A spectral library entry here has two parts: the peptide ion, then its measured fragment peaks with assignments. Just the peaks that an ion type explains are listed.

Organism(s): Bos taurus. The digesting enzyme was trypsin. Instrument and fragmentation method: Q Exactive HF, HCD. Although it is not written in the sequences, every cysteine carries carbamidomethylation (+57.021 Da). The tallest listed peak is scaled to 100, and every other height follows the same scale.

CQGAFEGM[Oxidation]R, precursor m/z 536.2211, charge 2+
peak 175.119 13 [y1]
peak 289.096 26 [b2]
peak 315.177 14 [y3-CH4SO]
peak 329.090 15 [b3-NH3]
peak 346.117 24 [b3]
peak 379.176 19 [y3]
peak 417.153 11 [b4]
peak 508.216 14 [y4]
peak 527.215 10 [precursor-H2O 2+]
peak 591.286 35 [y5-CH4SO]
peak 655.286 27 [y5]
peak 662.320 12 [y6-CH4SO]
peak 719.345 100 [y7-CH4SO]
peak 783.347 67 [y7]
Posterior probability: 0.99

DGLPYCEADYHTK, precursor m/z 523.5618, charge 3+
peak 147.113 41 [y1]
peak 173.056 18 [b2]
peak 248.159 24 [y2]
peak 258.145 36 [a3]
peak 286.140 34 [b3]
peak 385.219 26 [y3]
peak 428.515 20 [y10 3+]
peak 548.284 24 [y4]
peak 633.267 20 [y10-H2O 2+]
peak 642.269 100 [y10 2+]
peak 734.350 33 [y6]
peak 863.391 30 [y7]
peak 1005.420 16 [y8-H2O]
peak 1023.423 70 [y8]
Posterior probability: 0.99

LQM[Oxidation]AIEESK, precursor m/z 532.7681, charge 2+
peak 147.113 39 [y1]
peak 214.155 10 [a2]
peak 215.140 19 [internal IE-CO]
peak 225.123 28 [b2-NH3]
peak 234.145 38 [y2]
peak 242.150 54 [b2]
peak 243.135 13 [internal IE]
peak 345.177 8 [y3-H2O]
peak 363.187 11 [y3]
peak 389.187 10 [b3]
peak 467.222 48 [y8-H2O 2+]
peak 474.217 7 [y4-H2O]
peak 476.231 14 [y8 2+]
peak 492.228 33 [y4]
peak 605.319 23 [y5]
peak 676.354 54 [y6]
peak 759.388 65 [y7-CH4SO]
peak 823.389 100 [y7]
peak 934.426 14 [y8-NH3]
Posterior probability: 0.99

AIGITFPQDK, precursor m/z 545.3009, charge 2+
peak 143.118 15 [internal IG-CO]
peak 147.113 5 [y1]
peak 157.134 91 [a2]
peak 171.113 4 [internal IG]
peak 185.129 31 [b2]
peak 215.139 3 [internal IT]
peak 221.129 3 [internal TF-CO]
peak 226.119 7 [internal PQ]
peak 242.150 31 [b3]
peak 249.123 2 [internal TF]
peak 254.151 3 [internal GIT-H2O]
peak 262.139 6 [y2]
peak 272.159 4 [internal GIT]
peak 327.239 14 [a4]
peak 341.146 9 [internal PQD]
peak 355.233 2 [b4]
peak 372.183 1 [y3-H2O]
peak 390.197 2 [y3]
peak 444.236 3 [y8-H2O 2+]
peak 469.241 7 [y4-H2O]
peak 487.251 81 [y4]
peak 536.294 3 [precursor-H2O 2+]
peak 616.312 2 [y5-H2O]
peak 634.321 23 [y5]
peak 735.367 61 [y6]
peak 848.458 7 [y7]
peak 887.455 2 [y8-H2O]
peak 905.474 100 [y8]
Posterior probability: 0.99